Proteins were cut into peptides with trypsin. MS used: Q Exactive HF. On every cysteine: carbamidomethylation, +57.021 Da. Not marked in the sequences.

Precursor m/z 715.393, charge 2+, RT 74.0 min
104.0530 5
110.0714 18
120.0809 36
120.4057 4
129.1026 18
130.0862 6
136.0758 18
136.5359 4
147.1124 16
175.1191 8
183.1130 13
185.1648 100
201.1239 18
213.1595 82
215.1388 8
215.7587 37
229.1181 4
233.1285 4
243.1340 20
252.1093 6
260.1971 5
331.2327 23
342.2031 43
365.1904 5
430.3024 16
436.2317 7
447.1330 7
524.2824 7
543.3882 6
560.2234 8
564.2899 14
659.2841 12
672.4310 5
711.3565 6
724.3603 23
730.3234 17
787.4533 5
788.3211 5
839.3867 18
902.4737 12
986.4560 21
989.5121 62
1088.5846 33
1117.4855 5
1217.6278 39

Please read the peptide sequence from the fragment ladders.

The precursor, m/z 715.393 with charge state 2+, has neutral mass 1428.771 Da.

y series | from C-terminus | start H2O + H+ (19.018):
y1 147.1124: +128.0946 = K
y2 260.1971: +113.0847 = L/I
y3 331.2327: +71.0356 = A
y4 430.3024: +99.0697 = V
y5 543.3882: +113.0858 = L/I
y6 672.4310: +129.0428 = E
y7 787.4533: +115.0223 = D
y8 902.4737: +115.0204 = D
y9 989.5121: +87.0384 = S
y10 1088.5846: +99.0725 = V
y11 1217.6278: +129.0432 = E
Taking the last y ion from MH+ leaves 212.15 = a gap that fits L/I + V (order open)

For the b series, read from the N-terminus and start from a proton (1.007):
b2 213.1595: +212.1522 = a gap that fits L/I + V (order open)
b3 342.2031: +129.0436 = E

From these steps alone: {212.1522}EVSDDELVALK. L = Leu or Ile.

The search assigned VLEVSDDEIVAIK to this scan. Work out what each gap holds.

VL accounts for the 212.1522 gap (calc. 212.152).
Its calculated mass is 1428.771 Da, and the precursor gives 1428.771.

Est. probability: 0.99
Assigned peaks: 129.1026: y1-H2O, 130.0862: y1-NH3, 147.1124: y1, 185.1648: a2, 201.1239: int EV-CO, 213.1595: b2, 215.1388: int LE-CO, 229.1181: int EV, 243.1340: int LE, 260.1971: y2, 331.2327: y3, 342.2031: b3, 430.3024: y4, 447.1330: int SDDE, 543.3882: y5, 672.4310: y6, 787.4533: y7, 902.4737: y8, 989.5121: y9, 1088.5846: y10, 1217.6278: y11
Further peaks fit a co-eluting peptide: HNLAQFNNSMFDAESVYR [z=3] - 175.1191: y1, 252.1093: b2, 365.1904: b3, 436.2317: b4, 524.2824: y4, 564.2899: b5, 711.3565: b6, 724.3603: y6, 839.3867: y7, 986.4560: y8